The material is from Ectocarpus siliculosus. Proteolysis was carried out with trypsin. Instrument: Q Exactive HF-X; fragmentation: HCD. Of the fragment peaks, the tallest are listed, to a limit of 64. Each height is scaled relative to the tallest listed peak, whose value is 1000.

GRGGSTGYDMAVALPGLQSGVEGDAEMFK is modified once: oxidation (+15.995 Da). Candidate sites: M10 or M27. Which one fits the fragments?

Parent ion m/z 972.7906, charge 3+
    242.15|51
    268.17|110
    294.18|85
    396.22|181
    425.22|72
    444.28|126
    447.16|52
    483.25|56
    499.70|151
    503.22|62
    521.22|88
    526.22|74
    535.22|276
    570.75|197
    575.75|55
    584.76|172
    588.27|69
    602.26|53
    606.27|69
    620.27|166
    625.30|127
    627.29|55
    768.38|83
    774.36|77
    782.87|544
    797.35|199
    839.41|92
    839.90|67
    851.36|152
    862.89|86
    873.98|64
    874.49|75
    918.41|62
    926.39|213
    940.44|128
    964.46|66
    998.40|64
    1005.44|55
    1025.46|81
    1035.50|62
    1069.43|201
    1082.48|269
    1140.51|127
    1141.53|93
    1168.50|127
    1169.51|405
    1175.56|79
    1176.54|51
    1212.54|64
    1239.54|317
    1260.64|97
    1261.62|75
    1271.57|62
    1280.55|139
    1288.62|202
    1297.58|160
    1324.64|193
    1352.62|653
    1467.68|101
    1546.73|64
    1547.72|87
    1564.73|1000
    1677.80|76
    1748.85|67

GRGGSTGYDM(+15.99)AVALPGLQSGVEGDAEMFK, modified at M10. The site that agrees with y15^2+ at 782.87, b14 at 1352.62 and y15 at 1564.73 is M10 and not M27.

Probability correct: 0.99
Fragment assignments:
y2	294.18
y3	425.22
y5	625.30
y7	797.35
y8	926.39
y9	1025.46
y10	1082.48
y11	1169.51
y12	1297.58
y14	1467.68
y15	1564.73
y15^2+	782.87
y16^2+	839.41
y17	1748.85
b9	851.36
b10	998.40
b10^2+	499.70
b11	1069.43
b11^2+	535.22
b12	1168.50
b12^2+	584.76
b13	1239.54
b13^2+	620.27
b14	1352.62
y12-NH3	1280.55
y15-H2O	1546.73
y15-NH3^2+	774.36
b11-CH4SO	1005.44
b11-H2O^2+	526.22
b12-H2O^2+	575.75
b14-CH4SO	1288.62
a12	1140.51
a14	1324.64
internal LQ	242.15
internal LPG	268.17
internal PGLQ	396.22
internal DAEM	447.16
internal PGLQS	483.25